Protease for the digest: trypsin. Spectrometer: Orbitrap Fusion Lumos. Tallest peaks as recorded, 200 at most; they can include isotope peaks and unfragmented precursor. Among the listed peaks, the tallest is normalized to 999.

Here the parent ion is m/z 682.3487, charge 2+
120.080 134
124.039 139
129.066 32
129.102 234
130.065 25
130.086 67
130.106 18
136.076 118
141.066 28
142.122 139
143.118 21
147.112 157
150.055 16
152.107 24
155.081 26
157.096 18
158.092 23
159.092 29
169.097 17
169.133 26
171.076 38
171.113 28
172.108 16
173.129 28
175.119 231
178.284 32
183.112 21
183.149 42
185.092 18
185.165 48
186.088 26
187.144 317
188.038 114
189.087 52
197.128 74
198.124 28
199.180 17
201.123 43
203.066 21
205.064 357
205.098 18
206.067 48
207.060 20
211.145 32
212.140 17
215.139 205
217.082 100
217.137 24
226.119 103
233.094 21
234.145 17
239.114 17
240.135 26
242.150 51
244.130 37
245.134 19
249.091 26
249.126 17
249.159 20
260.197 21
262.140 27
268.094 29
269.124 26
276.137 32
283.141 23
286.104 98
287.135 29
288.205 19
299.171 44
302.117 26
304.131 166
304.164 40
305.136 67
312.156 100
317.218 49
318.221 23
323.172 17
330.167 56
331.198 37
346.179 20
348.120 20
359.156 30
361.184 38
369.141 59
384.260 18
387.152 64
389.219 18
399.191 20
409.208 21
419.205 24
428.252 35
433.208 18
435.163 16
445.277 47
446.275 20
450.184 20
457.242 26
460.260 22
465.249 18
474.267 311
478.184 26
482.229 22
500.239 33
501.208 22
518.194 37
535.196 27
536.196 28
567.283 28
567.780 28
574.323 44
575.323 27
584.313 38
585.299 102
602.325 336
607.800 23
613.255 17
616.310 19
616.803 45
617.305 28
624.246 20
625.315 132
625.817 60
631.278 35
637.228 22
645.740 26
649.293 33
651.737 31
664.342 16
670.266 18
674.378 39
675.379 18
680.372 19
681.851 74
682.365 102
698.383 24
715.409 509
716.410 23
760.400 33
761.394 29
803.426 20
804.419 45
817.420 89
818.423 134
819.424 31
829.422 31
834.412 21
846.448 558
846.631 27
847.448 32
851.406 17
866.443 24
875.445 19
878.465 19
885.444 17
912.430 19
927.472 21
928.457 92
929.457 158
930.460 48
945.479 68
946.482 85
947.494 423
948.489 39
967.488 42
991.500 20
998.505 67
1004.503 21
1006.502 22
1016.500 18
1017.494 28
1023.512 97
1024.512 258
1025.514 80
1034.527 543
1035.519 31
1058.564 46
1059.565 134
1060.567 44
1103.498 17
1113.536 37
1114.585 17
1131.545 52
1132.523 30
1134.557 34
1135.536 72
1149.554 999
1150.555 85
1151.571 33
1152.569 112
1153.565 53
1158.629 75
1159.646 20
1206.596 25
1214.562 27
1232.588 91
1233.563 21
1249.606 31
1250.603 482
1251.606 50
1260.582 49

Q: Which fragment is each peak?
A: internal-GI-CO (143.118), y1-NH3+ (158.092), internal-ST-H2O (171.076), internal-GI (171.113), y1+ (175.119), internal-QG (186.088), a2+ (187.144), internal-ST (189.087), b2-H2O+ (197.128), internal-DS (203.066), b2+ (215.139), internal-TD (217.082), internal-ML-CO (217.137), internal-TM (233.094), internal-LQ (242.150), internal-ML (245.134), y2-NH3+ (287.135), internal-LQG (299.171), y2+ (304.164), b3-H2O+ (312.156), b3+ (330.167), internal-TML (346.179), b4-H2O+ (399.191), internal-STML (433.208), y4-NH3+ (457.242), y8-H2O++ (465.249), y4+ (474.267), b5-H2O+ (500.239), y5-H2O+ (584.313), y5-NH3+ (585.299), y5+ (602.325), y11-H2O++ (616.803), y11-H2O++ isotope (617.305), b6-H2O+ (631.278), y6-NH3+ (698.383), y6+ (715.409), y6+ isotope (716.410), y7-NH3+ (829.422), y7+ (846.448), y7+ isotope (847.448), y8+ (947.494), y9-NH3+ (1017.494), y9+ (1034.527), y10-H2O+ (1131.545), y10-NH3+ (1132.523), y10+ (1149.554), y10+ isotope (1150.555), y11-H2O+ (1232.588), y11+ (1250.603), y11+ isotope (1251.606)

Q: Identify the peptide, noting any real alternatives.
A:
* ITDSTMLQGIER	0.99

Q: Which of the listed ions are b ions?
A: b2 and b3.

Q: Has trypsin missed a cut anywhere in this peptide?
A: There are none.